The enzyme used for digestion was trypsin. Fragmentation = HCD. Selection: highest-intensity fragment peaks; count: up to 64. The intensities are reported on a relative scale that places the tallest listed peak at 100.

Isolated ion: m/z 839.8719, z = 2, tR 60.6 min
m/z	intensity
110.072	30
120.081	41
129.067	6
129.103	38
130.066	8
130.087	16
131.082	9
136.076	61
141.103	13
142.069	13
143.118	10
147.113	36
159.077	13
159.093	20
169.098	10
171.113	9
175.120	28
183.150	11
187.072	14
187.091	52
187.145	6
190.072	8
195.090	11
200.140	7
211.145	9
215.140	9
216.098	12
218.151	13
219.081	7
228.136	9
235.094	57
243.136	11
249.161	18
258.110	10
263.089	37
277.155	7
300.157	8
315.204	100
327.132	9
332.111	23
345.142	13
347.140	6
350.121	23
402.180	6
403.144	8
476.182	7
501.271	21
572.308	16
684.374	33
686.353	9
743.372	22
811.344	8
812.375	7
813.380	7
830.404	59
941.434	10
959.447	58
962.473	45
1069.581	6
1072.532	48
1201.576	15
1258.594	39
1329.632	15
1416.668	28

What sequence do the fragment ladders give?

Precursor m/z = 839.8719, charge = 2+, neutral mass = 1677.729 Da.

y series, C-terminal residue first, counted from water plus a proton (19.018):
y1 147.113: +128.095 = K
y2 218.151: +71.038 = A
y3 315.204: +97.053 = P
y ion 501.271: +186.067 = a gap, perhaps W, or A + D, or E + G
y ion 572.308: +71.037 = A
y ion 686.353: +114.045 = N
y ion 743.372: +57.019 = G
y ion 830.404: +87.032 = S
y ion 959.447: +129.043 = E
y ion 1072.532: +113.085 = L/I
y ion 1201.576: +129.044 = E
y ion 1258.594: +57.018 = G
y ion 1329.632: +71.038 = A
y ion 1416.668: +87.036 = S
MH+ - last y ion: 262.07 = a gap, perhaps D + M(+15.99), or M + M

b series, N-terminal end first, starting from the mass of a proton (1.007):
b2 263.089: +262.082 = a gap, perhaps D + F, or D + M(+15.99), or M + M
b3 350.121: +87.032 = S

The steps fix [262.082]SAGELESGNA[186.067]PAK, where a mass stands for residues that they leave open. I and L are not distinguished.

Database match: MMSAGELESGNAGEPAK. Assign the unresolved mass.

Gap 262.082 -> MM (262.081)
Gap 186.067 -> GE (186.064)
Calculated mass 1677.734 Da; observed 1677.729 Da.

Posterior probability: 99%
Interpreted peaks: 129.067 int. AG, 129.103 y1-H2O, 130.087 y1-NH3, 131.082 int. SA-CO, 141.103 int. PA-CO, 147.113 y1, 159.077 int. SA, 169.098 int. PA, 187.072 int. GE, 200.140 y2-H2O, 215.140 int. EL-CO, 216.098 int. SAG, 218.151 y2, 219.081 int. MS, 235.094 a2, 243.136 int. EL, 258.110 int. AGE, 263.089 b2, 300.157 int. GEL, 315.204 y3, 332.111 b3-H2O, 345.142 int. SAGE, 347.140 int. MSAG, 350.121 b3, 501.271 y5, 572.308 y6, 686.353 y7, 743.372 y8, 813.380 y9-NH3, 830.404 y9, 941.434 y10-H2O, 959.447 y10, 1072.532 y11, 1201.576 y12, 1258.594 y13, 1329.632 y14, 1416.668 y15